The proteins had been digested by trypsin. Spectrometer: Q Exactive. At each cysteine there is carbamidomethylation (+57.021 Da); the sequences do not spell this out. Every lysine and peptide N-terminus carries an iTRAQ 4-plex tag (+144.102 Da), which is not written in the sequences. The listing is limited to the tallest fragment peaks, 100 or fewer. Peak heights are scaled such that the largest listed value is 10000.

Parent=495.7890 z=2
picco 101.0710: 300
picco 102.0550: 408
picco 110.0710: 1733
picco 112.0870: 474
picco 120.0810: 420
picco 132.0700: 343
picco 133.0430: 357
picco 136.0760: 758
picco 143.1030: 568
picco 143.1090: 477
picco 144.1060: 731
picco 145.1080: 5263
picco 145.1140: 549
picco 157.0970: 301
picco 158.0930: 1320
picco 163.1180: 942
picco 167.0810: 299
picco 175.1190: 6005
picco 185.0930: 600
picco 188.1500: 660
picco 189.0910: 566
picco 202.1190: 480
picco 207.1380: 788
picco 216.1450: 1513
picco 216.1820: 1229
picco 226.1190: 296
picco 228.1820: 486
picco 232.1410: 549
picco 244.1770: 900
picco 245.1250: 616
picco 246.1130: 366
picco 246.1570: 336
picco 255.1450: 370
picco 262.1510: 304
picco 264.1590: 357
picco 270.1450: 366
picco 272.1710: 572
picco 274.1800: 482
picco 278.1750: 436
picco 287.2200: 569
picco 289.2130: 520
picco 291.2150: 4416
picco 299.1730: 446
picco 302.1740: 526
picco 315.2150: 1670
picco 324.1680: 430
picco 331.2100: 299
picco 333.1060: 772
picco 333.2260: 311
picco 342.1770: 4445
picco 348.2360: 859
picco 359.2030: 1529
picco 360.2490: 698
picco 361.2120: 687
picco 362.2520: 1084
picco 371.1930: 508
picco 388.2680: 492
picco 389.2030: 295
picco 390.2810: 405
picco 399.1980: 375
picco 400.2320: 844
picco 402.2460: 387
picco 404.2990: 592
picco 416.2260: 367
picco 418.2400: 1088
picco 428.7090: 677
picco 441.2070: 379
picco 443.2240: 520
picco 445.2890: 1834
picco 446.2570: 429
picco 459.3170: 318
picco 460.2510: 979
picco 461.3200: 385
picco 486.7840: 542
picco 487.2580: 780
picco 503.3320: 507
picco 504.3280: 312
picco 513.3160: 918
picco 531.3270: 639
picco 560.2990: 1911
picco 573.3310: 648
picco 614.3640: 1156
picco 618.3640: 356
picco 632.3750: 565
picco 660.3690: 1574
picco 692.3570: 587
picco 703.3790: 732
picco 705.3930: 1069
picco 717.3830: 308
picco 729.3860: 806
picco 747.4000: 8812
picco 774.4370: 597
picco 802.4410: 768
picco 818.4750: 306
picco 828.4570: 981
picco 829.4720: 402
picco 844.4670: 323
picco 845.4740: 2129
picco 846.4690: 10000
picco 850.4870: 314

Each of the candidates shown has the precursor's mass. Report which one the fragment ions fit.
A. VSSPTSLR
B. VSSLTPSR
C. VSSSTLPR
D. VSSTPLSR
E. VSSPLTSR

B, VSSLTPSR. Matched b and y ion counts: 8 for A, 12 for B, 8 for C, 8 for D and 8 for E.

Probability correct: 99%
Explained peaks: 175.1190 y1, 262.1510 y2, 359.2030 y3, 460.2510 y4, 573.3310 y5, 660.3690 y6, 747.4000 y7, 244.1770 b1, 331.2100 b2, 418.2400 b3, 531.3270 b4, 632.3750 b5, 158.0930 y1-NH3, 245.1250 y2-NH3, 342.1770 y3-NH3, 443.2240 y4-NH3, 729.3860 y7-H2O, 400.2320 b3-H2O, 513.3160 b4-H2O, 614.3640 b5-H2O, 216.1820 a1, 503.3320 a4, 486.7840 parent-H2O++, 389.2030 internal SSLT, 112.0870 immonium R-NH3, 145.1080 intact tag